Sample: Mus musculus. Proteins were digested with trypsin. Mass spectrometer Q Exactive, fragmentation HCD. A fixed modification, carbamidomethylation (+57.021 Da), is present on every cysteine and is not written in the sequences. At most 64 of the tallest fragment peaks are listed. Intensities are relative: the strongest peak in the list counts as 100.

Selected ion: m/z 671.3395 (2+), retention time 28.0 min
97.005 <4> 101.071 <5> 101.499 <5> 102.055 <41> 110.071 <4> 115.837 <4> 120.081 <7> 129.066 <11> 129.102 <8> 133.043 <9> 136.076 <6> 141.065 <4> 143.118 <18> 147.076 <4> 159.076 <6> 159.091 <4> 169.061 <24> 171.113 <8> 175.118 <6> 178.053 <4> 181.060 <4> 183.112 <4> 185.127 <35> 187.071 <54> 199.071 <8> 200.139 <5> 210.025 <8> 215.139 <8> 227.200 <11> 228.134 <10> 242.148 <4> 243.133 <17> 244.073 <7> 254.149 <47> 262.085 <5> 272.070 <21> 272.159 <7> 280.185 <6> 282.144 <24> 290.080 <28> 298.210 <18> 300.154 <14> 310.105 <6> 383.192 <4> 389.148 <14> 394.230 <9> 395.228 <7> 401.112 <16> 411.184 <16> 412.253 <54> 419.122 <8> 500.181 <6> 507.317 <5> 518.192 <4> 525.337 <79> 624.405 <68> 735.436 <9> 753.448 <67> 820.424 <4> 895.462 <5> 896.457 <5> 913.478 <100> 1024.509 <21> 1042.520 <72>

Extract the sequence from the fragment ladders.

The precursor, m/z 671.3395 with charge state 2+, has neutral mass 1340.664 Da.

y-ion series, C-terminus onward, starting at 19.018 (water plus a proton):
y1 185.127: +166.109 = R(+10.01)
y2 298.210: +113.083 = L/I
y3 412.253: +114.043 = N
y4 525.337: +113.084 = L/I
y5 624.405: +99.068 = V
y6 753.448: +129.043 = E
y7 913.478: +160.030 = C(+57.02)
y8 1042.520: +129.042 = E
Step from the final y ion to the whole peptide (MH+): 299.15 = maybe L/I + W; order not shown

The b series is read from the N-terminus and starts from a proton (1.007):
b? 187.071: +186.064 = maybe W, or A + D, or E + G; order not shown
b? 300.154: +113.083 = L/I

Result: [gap 186.064]LECEVLNLR(+10.01), incomplete where a mass is shown. L = Leu or Ile.

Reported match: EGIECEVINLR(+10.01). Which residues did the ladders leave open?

186.064: EG, 186.064 by calculation
Calculated mass 1340.663 Da; observed 1340.664 Da.

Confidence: 99%
Annotation:
102.06	a1
133.04	immonium C(cam)
143.12	internal-GI-CO
159.08	a2
169.06	b2-H2O
171.11	internal-GI
185.13	y1
187.07	b2
200.14	internal-IN-CO
215.14	internal-IE-CO
228.13	internal-IN
243.13	internal-IE
262.09	internal-EC-CO
272.07	internal-EC-H2O
272.16	a3
282.14	b3-H2O
290.08	internal-EC
298.21	y2
300.15	b3
389.15	internal-CEV
395.23	y3-NH3
401.11	internal-ECE-H2O
411.18	b4-H2O
412.25	y3
419.12	internal-ECE
518.19	internal-ECEV
525.34	y4
624.41	y5
735.44	y6-H2O
753.45	y6
895.46	y7-H2O
896.46	y7-NH3
913.48	y7
1024.51	y8-H2O
1042.52	y8